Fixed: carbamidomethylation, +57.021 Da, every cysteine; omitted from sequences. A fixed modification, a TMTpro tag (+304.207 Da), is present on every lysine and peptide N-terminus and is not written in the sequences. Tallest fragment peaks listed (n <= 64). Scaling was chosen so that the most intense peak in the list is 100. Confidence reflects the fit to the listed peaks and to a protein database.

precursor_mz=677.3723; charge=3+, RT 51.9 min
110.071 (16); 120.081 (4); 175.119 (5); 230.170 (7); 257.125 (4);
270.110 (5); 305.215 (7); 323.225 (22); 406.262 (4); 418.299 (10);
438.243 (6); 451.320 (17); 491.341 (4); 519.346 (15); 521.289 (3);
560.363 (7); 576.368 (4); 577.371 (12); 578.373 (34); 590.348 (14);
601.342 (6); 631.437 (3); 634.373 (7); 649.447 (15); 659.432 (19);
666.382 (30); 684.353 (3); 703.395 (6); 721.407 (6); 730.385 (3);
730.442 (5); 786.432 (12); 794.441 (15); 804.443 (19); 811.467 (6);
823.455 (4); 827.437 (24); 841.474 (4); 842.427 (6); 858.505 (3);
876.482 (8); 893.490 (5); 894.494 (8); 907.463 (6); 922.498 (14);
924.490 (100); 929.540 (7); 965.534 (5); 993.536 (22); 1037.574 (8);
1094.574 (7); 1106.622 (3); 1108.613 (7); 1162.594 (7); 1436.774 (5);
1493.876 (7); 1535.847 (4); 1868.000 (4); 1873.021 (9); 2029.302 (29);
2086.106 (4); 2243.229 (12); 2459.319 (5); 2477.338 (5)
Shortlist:
#1 TLM(+15.99)QQALPPEAQQVR: 99%
Formula: C81[13C]7H149N23[15N]2O27S | Calculated monoisotopic mass: 2029.0951 Da | Matched intensity: 41% | Bonds covered: 11 of 14 | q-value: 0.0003 | Protein: Golgi associated, gamma adaptin ear containing, ARF binding protein 1 (Gga1, A0A8I6GLY6) | Taxon: Rattus norvegicus | Precursor neutral mass: 2029.095 Da | Order taken from the database: A11-V14
Peak assignments: y1+ = 175.12 | whole tag = 305.22 | b1+ = 406.26 | b2+ = 519.35 | y5+ = 601.34 | b3+ = 666.38 | y6+ = 730.39 | b4-CH4SO+ = 730.44 | b4+ = 794.44 | y7+ = 827.44 | b5-CH4SO+ = 858.51 | y8-NH3+ = 907.46 | b5+ = 922.50 | y8+ = 924.49 | b6-CH4SO+ = 929.54 | b6+ = 993.54 | y9+ = 1037.57 | b7+ = 1106.62 | y10+ = 1108.61

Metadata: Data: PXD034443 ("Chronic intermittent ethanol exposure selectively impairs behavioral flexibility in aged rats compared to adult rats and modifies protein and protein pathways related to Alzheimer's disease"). Species of origin: Rattus norvegicus. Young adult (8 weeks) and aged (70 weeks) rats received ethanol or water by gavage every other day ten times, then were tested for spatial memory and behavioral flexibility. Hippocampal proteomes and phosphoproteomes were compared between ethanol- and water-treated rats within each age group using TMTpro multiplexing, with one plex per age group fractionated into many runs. Proteins were subjected to digestion with trypsin. The instrument in this experiment was Q Exactive HF.